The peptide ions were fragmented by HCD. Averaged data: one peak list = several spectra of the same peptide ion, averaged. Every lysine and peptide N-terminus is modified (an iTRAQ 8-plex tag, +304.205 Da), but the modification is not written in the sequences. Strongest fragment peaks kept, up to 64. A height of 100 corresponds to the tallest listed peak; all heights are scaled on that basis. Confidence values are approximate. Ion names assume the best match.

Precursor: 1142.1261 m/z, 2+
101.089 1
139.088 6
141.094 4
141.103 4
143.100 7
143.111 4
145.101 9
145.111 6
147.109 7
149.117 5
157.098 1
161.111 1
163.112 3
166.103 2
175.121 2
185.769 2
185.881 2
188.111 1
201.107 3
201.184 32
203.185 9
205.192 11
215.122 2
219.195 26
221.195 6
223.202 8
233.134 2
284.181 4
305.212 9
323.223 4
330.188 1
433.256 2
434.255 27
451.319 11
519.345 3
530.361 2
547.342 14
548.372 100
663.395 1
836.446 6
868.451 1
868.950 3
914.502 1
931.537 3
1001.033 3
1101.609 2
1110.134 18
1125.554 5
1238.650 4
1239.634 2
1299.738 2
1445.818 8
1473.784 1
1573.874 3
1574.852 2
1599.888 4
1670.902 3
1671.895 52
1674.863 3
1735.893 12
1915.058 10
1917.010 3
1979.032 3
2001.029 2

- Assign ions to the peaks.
  y1: 451.319
y2: 548.372
y3: 663.395
y12^2: 868.950
b1: 434.255
b2: 547.342
b5: 931.537
b12: 1735.893
b12^2: 868.451
y2-H2O: 530.361
y8-NH3: 1238.650
b5-NH3: 914.502
b12-CH4SO: 1671.895
a2: 519.345
parent-CH4SO^2: 1110.134
intact tag: 305.212
y8-NH3+i: 1239.634

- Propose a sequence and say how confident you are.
  EIPMRPGQLFM[Oxidation]DPK
Reliability: 98%

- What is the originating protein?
  Glutamate decarboxylase alpha (gadA, P69908), residues 179 to 192 (shared; other genes: 1).

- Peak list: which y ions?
  y1, y2, y3 and y12.

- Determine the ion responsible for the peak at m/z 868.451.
  What appears at m/z 868.451 is b12^2, namely the first 12 residues (EIPMRPGQLFMD), charge 2+.

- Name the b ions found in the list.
  b1, b2, b5 and b12.